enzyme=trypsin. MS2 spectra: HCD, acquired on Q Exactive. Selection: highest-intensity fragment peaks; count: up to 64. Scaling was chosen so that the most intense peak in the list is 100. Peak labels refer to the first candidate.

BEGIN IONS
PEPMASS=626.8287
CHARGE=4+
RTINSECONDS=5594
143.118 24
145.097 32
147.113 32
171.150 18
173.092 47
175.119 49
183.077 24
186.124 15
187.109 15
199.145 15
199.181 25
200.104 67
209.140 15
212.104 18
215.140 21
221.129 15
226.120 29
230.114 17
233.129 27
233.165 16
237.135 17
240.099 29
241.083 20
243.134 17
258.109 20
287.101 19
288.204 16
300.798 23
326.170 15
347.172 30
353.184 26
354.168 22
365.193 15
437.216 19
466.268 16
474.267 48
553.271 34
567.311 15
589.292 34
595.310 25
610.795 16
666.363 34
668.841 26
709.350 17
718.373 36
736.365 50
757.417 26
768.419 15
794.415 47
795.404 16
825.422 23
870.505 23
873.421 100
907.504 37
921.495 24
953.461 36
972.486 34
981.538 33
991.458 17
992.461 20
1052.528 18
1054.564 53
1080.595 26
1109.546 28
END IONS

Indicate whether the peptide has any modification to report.
Modifications to report: none.

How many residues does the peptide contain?
It contains 21 residues.

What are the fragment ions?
[(175.119, "y1 +R"), (474.267, "y4 +GLE"), (589.292, "y5 +D"), (736.365, "y6 +F"), (873.421, "y7 +H"), (437.216, "y7++"), (972.486, "y8 +V"), (1109.546, "y9 +H"), (668.841, "y11++ +VQ"), (718.373, "y12++ +V"), (825.422, "y14++ +DV"), (258.109, "b2 +QE"), (610.795, "y10-NH3++"), (240.099, "b2-H2O"), (241.083, "b2-NH3"), (353.184, "b3-H2O"), (354.168, "b3-NH3"), (466.268, "b4-H2O"), (595.310, "b5-H2O"), (709.350, "b6-H2O"), (953.461, "b8-NH3"), (1052.528, "b9-NH3"), (230.114, "a2"), (171.150, "int VV-CO"), (199.145, "int VV"), (209.140, "int HV-CO"), (215.140, "int EI-CO"), (237.135, "int HV"), (243.134, "int EI"), (365.193, "int VQH")]

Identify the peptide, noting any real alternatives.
{"QEILENKDVVVQHVHFDGLER": "secure, 99%"}

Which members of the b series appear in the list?
b2.

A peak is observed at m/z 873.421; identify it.
Identity of m/z 873.421: y7 - the last 7 residues (HFDGLER), charge 1+.

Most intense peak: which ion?
Identity of m/z 873.421: y7 - the last 7 residues (HFDGLER), charge 1+.

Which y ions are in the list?
y1, y4, y5, y6, y7, y8, y9, y11, y12 and y14.